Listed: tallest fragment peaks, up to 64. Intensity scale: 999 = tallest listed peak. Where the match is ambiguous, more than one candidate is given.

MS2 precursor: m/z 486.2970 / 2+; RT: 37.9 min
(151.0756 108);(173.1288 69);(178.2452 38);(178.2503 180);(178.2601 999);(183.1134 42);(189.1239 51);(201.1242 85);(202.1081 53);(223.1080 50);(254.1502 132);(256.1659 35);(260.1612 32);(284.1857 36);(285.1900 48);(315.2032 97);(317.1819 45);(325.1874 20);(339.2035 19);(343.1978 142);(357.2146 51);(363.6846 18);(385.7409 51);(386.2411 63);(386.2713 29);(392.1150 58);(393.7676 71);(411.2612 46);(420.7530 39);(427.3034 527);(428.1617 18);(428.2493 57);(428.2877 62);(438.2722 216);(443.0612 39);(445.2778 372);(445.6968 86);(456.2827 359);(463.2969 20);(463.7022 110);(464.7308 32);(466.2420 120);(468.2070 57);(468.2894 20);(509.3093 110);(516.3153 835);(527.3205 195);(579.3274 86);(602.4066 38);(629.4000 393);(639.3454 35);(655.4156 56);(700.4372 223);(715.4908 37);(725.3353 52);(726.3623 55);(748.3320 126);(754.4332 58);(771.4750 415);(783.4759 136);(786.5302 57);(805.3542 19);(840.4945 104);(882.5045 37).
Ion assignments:
* 189.1239 = y2 +GL
* 317.1819 = y3 +Q
* 445.2778 = y4 +K
* 516.3153 = y5 +A
* 629.4000 = y6 +L
* 315.2032 = y6^2+
* 700.4372 = y7 +A
* 771.4750 = y8 +A
* 386.2411 = y8^2+
* 201.1242 = b2 +VT
* 343.1978 = b4 +AA
* 456.2827 = b5 +L
* 527.3205 = b6 +A
* 655.4156 = b7 +K
* 783.4759 = b8 +Q
* 840.4945 = b9 +G
* 420.7530 = b9^2+
* 428.2493 = y4-17
* 183.1134 = b2-18
* 254.1502 = b3-18
* 325.1874 = b4-18
* 438.2722 = b5-18
* 509.3093 = b6-18
* 173.1288 = a2
* 428.2877 = a5
* 256.1659 = internal AAL
* 357.2146 = internal TAAL
Proposed sequence: VTAALAKQGL
Confidence: near certain
Mods: none | Elemental formula: C43H78N12O13 | Error: -1.7 ppm | Intensity explained: 56% | Backbone bonds with an ion: 8 of 9 | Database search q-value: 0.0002 | Neutral mass: 970.579 Da

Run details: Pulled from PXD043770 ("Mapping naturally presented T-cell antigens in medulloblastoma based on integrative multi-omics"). Biological source: Homo sapiens. Sample conditions: material: brain tumor tissue; clinical group: medulloblastoma; extract: HLA class I immunoprecipitation (W6/32). Prep note: protease digestion skipped. Data were collected with CID fragmentation on Orbitrap Fusion Lumos.